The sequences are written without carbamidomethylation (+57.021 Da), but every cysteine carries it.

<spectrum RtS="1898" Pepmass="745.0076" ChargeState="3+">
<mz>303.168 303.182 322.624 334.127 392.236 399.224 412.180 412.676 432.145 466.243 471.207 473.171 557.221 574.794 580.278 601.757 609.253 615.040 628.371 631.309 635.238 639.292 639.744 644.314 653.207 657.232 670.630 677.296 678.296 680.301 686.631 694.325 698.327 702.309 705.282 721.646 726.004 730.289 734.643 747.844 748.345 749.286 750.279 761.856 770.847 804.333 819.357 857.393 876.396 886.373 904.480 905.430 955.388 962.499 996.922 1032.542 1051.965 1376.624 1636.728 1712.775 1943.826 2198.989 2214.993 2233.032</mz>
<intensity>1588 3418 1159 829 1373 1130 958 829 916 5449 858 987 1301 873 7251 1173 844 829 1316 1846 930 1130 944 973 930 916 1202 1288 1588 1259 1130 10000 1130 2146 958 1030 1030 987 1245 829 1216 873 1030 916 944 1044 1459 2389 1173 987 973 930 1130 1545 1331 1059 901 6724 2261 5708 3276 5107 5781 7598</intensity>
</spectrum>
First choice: LKTGLDFEGADNDYNNYGAR
Certainty: fairly high, 90%
Other contenders: none in contention
Formula: C96H141N27O35 | Monoisotopic mass: 2232.0083 Da | Error: -3.3 ppm | Share of listed intensity explained: 45% | Bonds covered: 9 of 19 | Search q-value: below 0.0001 | Source protein: TonB-dependent receptor (CCNA_00858, A0A0H3C6P3) | Position in protein: 383-402 | Species: Caulobacter vibrioides | Precursor neutral mass: 2232.001 Da | Stretches of unproven order: L1-D6, F7-E8, G9-A10, D11-N12, G18-R20
What each peak is:
  303.182 y3
  466.243 y4
  580.278 y5
  628.371 b6
  631.309 b12^2
  677.296 y6-NH3
  680.301 b13-NH3^2
  694.325 y6
  857.393 y7
  904.480 b8
  955.388 y8-NH3
  1032.542 b10
  1051.965 y19-NH3^2
  1376.624 b13
  1636.728 b15-NH3
  2233.032 precursor

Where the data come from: Species: Caulobacter vibrioides NA1000. The proteins were cleaved with trypsin. Acquired on timsTOF Pro.